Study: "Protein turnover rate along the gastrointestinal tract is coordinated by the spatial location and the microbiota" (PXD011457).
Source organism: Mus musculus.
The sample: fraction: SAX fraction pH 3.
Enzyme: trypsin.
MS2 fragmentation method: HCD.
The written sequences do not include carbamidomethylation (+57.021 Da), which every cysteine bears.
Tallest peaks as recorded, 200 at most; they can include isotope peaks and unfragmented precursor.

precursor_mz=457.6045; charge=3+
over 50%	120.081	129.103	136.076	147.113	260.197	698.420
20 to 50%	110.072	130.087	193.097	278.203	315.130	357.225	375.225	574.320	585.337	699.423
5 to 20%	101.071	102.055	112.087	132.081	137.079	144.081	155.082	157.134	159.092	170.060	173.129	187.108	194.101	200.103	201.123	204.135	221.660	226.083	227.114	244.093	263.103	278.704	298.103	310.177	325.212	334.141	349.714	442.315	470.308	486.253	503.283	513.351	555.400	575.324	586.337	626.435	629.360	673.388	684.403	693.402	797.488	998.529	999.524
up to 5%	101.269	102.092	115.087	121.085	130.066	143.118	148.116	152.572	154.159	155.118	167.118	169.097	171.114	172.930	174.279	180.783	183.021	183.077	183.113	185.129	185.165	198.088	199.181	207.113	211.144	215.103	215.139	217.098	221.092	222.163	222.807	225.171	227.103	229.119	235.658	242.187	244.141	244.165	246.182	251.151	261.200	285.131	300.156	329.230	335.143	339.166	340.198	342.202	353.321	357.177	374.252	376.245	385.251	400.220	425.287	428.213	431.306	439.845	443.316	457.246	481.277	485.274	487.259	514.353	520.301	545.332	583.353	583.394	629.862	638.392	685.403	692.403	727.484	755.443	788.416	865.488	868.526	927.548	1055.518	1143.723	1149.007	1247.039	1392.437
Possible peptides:
  LSRILDVAQDLK (99%)
Calculated mass: 1369.7929 Da; Precursor mass error: -0.9 ppm; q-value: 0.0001; From protein: CCR4-NOT transcription complex subunit 1 (Cnot1, Q6ZQ08); Protein positions: 557-568; Species: Mus musculus; Order taken from the database: none
Fragment ions: y1 at 147.113, y2 at 260.197, y3 at 375.225, y4 at 503.283, y5 at 574.320, y6 at 673.388, y7 at 788.416, y11^2+ at 629.360, b2 at 201.123, b3 at 357.225, b4 at 470.308, b4^2+ at 235.658, b5 at 583.394, b6 at 698.420, b6^2+ at 349.714, b7 at 797.488, b8 at 868.526, y1-H2O at 129.103, y1-NH3 at 130.087, y2-H2O at 242.187, y4-H2O at 485.274, y4-NH3 at 486.253, b2-H2O at 183.113, b3-NH3 at 340.198, a2 at 173.129, a3 at 329.230, a4 at 442.315, a5 at 555.400, internal AQD at 315.130, internal ILD at 342.202, internal QDL at 357.177, internal AQDL at 428.213, Imm-Q at 101.071, Imm-R-NH3 at 112.087, y1 13C at 148.116, y2 13C at 261.200, a4 13C at 443.316, y4-NH3 13C at 487.259, y5 13C at 575.324, y11^2+ 13C at 629.862, b6 13C at 699.423